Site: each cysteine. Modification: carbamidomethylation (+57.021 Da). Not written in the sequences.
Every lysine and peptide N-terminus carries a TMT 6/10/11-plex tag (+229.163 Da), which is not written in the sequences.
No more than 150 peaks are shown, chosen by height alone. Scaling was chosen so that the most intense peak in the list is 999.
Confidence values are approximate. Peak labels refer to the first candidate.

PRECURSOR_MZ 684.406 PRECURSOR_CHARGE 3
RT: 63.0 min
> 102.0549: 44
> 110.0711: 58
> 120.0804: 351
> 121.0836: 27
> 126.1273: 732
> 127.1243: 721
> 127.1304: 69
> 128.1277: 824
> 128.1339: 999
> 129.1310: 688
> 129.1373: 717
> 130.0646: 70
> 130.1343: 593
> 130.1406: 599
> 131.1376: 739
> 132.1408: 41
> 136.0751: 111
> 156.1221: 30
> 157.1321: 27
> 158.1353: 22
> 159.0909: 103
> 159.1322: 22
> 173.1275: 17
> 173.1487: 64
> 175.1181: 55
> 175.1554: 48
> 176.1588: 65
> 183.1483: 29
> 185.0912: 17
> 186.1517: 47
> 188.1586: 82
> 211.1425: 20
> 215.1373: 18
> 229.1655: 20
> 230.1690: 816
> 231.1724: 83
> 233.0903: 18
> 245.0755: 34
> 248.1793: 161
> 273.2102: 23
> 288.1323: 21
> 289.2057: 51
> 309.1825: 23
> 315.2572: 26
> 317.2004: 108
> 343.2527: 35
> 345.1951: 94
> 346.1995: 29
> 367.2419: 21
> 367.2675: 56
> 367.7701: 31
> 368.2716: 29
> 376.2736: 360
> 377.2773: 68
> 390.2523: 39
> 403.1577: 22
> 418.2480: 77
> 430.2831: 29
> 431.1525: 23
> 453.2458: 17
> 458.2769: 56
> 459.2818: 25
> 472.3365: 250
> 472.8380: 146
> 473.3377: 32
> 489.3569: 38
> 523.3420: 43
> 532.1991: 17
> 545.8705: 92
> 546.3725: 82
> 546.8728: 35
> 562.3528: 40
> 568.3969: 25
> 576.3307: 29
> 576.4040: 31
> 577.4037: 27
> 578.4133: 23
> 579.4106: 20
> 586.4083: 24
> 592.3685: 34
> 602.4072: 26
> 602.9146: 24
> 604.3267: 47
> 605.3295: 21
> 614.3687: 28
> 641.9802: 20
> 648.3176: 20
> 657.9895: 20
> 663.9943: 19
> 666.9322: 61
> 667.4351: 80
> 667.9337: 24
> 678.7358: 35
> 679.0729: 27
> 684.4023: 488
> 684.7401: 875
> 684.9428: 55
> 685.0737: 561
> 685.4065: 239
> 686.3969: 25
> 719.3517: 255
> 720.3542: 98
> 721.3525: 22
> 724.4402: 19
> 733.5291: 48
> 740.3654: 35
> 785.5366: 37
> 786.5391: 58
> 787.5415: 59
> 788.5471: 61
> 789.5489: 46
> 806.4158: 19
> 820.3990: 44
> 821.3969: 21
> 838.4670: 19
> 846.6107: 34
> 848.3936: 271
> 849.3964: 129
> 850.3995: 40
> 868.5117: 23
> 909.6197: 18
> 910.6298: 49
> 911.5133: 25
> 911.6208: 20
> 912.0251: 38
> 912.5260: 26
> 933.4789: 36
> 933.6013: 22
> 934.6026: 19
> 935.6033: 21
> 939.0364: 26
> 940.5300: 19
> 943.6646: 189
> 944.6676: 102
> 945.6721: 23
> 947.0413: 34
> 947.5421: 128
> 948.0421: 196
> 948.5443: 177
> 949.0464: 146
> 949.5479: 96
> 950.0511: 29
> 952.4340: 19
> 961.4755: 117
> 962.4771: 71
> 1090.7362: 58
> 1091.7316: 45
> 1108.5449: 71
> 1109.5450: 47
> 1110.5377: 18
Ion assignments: y1 +K at 376.2736; y2 +K at 733.5291; y2++ at 367.2675; y3 +L at 846.6107; y4 +P at 943.6646; y4++ at 472.3365; y5 +F at 1090.7362; y5++ at 545.8705; y6++ +I at 602.4072; y7++ +E at 666.9322; y8++ +D at 724.4402; b1 +S at 317.2004; b2 +T at 418.2480; b3 +W at 604.3267; b4 +D at 719.3517; b5 +E at 848.3936; b6 +I at 961.4755; b7 +F at 1108.5449; b10++ +PLK at 838.4670; a1 at 289.2057; a2 at 390.2523; a3 at 576.3307; a5 at 820.3990; a6 at 933.4789; prec-NH3+++ at 678.7358; prec+++ at 684.4023; internal PL-CO at 183.1483; internal PL at 211.1425; internal DE at 245.0755; internal TW at 288.1323; internal TWD at 403.1577; internal WDE at 431.1525; internal TWDE at 532.1991; internal PLK at 568.3969; Imm-E at 102.0549; Imm-F at 120.0804; Imm-W at 159.0909; tag ion at 230.1690; reporter ion at 126.1273; reporter ion at 127.1243; reporter ion at 127.1304; reporter ion at 128.1277; reporter ion at 128.1339; reporter ion at 129.1310; reporter ion at 129.1373; reporter ion at 130.1343; reporter ion at 130.1406; reporter ion at 131.1376; Imm-F isotope at 121.0836; reporter ion isotope at 132.1408; tag ion isotope at 231.1724; y2++ isotope at 367.7701; y2++ 2nd isotope at 368.2716; y1 isotope at 377.2773; y4++ isotope at 472.8380; y4++ 2nd isotope at 473.3377; y5++ isotope at 546.3725; y5++ 2nd isotope at 546.8728; y6++ isotope at 602.9146; b3 isotope at 605.3295; y7++ isotope at 667.4351; y7++ 2nd isotope at 667.9337; prec-NH3+++ isotope at 679.0729; prec+++ isotope at 684.7401; prec+++ 2nd isotope at 685.0737; prec+++ 3rd isotope at 685.4065; b4 isotope at 720.3542; b4 2nd isotope at 721.3525; a5 isotope at 821.3969; b5 isotope at 849.3964; b5 2nd isotope at 850.3995; y4 isotope at 944.6676; y4 2nd isotope at 945.6721; b6 isotope at 962.4771; y5 isotope at 1091.7316; b7 isotope at 1109.5450
Proposed sequence: STWDEIFPLKK
Probability correct: 99%
Mods: only the fixed ones | Elemental formula: C89[13C]12H158N17[15N]3O24 | Monoisotopic mass: 2050.2071 Da | Explained intensity: 81% | Bonds covered: 10 of 10 | Measured neutral mass: 2050.196 Da

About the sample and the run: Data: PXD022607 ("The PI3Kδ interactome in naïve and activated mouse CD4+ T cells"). This sample is of Mus musculus origin. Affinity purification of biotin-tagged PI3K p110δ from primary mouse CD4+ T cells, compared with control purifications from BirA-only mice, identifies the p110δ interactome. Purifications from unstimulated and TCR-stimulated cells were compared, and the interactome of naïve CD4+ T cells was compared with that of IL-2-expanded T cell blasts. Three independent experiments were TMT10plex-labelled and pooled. Conditions of this sample: material: CD4+ T cell blasts; extract: streptavidin affinity purification; mixed: p110δ-AviTag vs control pull-down, unstimulated vs TCR-stimulated. Digestion of the proteins employed trypsin. The spectra come from Q Exactive Plus, and fragmentation was by HCD.